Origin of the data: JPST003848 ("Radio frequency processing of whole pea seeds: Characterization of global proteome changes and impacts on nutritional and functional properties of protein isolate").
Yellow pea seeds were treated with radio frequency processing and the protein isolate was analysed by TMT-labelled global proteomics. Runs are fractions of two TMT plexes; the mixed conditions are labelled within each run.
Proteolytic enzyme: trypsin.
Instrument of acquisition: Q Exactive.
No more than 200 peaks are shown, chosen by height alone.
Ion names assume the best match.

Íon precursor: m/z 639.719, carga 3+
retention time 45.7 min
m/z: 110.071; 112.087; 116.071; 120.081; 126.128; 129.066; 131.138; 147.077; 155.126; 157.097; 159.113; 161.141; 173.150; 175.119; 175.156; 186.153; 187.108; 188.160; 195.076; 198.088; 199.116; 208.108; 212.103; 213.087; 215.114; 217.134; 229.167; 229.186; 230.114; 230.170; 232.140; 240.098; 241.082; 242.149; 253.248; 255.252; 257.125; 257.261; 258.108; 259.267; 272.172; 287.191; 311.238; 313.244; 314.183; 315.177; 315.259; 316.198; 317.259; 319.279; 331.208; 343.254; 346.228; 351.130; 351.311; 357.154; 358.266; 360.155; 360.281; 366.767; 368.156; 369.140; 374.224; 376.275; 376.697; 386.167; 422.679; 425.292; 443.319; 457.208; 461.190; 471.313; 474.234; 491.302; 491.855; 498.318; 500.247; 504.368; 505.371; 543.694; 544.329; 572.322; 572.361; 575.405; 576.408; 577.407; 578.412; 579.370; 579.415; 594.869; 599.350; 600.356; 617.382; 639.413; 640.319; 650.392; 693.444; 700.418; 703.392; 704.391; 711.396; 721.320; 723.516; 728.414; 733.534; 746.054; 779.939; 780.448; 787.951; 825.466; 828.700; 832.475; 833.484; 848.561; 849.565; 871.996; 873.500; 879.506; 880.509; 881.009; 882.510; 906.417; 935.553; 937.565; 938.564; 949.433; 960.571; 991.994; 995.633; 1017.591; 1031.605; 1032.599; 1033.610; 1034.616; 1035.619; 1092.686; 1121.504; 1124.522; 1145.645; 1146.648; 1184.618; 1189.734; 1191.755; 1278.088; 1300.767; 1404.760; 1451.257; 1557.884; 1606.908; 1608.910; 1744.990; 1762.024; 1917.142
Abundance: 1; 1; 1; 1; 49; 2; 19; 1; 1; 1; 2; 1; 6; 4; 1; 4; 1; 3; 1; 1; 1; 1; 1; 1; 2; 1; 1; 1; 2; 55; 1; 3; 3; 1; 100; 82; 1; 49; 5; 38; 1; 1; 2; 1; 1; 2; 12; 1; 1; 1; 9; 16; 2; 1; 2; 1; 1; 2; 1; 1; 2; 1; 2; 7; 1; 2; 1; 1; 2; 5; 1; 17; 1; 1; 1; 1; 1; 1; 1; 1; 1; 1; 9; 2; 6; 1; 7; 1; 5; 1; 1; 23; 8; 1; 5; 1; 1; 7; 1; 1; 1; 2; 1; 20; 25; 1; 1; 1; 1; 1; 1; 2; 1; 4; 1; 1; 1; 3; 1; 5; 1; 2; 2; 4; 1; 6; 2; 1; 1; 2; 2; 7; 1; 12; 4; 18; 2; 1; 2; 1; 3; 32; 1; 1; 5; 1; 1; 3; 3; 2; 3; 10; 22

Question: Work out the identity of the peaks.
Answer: 376.275 is y1, 733.534 is y2, 848.561 is y3, 995.633 is y4, 498.318 is y4(2+), 1092.686 is y5, 1189.734 is y6, 787.951 is y9(2+), 343.254 is b1, 471.313 is b2, 600.356 is b3, 728.414 is b4, 825.466 is b5, 1184.618 is b8, 358.266 is y1-18, 1300.767 is y7-17, 650.392 is y7-18(2+), 315.259 is a1, 443.319 is a2, 572.361 is a3, 700.418 is a4, 1917.142 is precursor, 360.155 is internal PFD, 368.156 is internal QEQ-18, 386.167 is internal QEQ, 457.208 is internal PPFD, 120.081 is imm. F, 230.170 is cleaved tag, 126.128 is tag reporter, 131.138 is tag reporter, 849.565 is y3 13C

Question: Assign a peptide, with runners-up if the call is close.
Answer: [+229.1629]-LQEQPPFDK[+229.1629]K[+229.1629]
Assignment confidence: 0.99
Alternatives: nothing close

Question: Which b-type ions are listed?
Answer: b1, b2, b3, b4, b5 and b8.